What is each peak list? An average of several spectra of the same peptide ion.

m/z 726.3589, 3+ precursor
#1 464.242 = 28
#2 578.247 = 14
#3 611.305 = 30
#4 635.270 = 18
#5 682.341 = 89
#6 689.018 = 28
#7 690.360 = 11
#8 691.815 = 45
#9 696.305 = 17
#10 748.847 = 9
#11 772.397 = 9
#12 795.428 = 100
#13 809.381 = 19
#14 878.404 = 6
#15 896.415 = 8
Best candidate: DHPFAQLSGSDNIIAFTTSR, probability 90%
Modifications: none | Elemental formula: C95H145N27O32 | Calculated monoisotopic mass: 2176.0549 Da | Bonds covered: 9 of 19
Peak assignments:
464.24 → y4+
578.25 → b11++
611.31 → y5+
635.27 → b12++
682.34 → y6+
691.82 → b13++
696.31 → b6+
795.43 → y7+
809.38 → b7+
878.40 → b8-H2O+
896.42 → b8+

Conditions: Sample source (organism): Zea mays. How were the ions fragmented? By CID.